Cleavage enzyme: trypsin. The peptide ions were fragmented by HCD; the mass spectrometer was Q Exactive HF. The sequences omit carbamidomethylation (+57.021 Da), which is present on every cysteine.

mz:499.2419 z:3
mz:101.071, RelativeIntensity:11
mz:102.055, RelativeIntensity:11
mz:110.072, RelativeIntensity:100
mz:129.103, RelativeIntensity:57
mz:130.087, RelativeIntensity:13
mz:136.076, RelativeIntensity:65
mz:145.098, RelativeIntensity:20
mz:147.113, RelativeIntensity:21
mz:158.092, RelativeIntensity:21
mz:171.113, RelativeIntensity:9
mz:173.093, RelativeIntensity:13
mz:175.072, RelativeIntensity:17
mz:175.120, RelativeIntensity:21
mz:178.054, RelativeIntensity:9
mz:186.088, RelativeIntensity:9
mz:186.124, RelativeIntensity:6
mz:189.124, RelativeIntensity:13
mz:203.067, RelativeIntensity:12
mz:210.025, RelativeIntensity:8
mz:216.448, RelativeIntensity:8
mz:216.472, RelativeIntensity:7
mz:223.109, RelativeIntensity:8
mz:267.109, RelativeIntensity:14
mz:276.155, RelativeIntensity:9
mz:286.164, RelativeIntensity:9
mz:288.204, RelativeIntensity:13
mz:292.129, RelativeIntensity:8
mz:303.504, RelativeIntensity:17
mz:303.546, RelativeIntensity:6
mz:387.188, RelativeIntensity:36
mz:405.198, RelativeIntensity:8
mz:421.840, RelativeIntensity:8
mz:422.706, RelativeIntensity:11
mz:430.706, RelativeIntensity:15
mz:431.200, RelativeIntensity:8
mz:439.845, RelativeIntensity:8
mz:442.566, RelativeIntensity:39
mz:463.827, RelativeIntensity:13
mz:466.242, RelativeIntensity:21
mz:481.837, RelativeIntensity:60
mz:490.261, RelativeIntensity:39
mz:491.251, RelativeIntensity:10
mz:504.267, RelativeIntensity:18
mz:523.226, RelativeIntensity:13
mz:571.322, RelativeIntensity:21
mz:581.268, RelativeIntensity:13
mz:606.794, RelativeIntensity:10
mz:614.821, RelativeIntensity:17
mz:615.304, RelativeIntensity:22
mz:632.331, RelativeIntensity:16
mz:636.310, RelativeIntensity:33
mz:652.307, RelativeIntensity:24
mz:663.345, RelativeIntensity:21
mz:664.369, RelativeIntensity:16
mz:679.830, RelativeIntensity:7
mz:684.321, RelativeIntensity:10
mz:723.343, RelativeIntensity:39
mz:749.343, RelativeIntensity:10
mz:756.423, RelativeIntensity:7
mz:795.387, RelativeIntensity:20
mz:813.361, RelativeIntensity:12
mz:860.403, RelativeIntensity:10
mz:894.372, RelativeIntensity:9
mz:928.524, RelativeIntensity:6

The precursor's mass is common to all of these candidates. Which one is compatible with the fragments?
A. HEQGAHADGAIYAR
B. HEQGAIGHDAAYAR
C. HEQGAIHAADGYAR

Option C, HEQGAIHAADGYAR. A count of matched b and y ions gives 5 for A, 9 for B and 14 for C.

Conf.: near certain
Peaks accounted for:
m/z 101.071: immonium Q
m/z 102.055: immonium E
m/z 110.072: immonium H
m/z 136.076: immonium Y
m/z 158.092: y1-NH3
m/z 175.120: y1
m/z 186.088: int(QG)
m/z 267.109: b2
m/z 292.129: int(GYA)
m/z 387.188: b7++
m/z 422.706: b8++
m/z 430.706: y8++
m/z 466.242: y4
m/z 523.226: b5
m/z 581.268: y5
m/z 606.794: y12-NH3++
m/z 615.304: y12++
m/z 636.310: b6
m/z 652.307: y6
m/z 679.830: y13++
m/z 723.343: y7
m/z 860.403: y8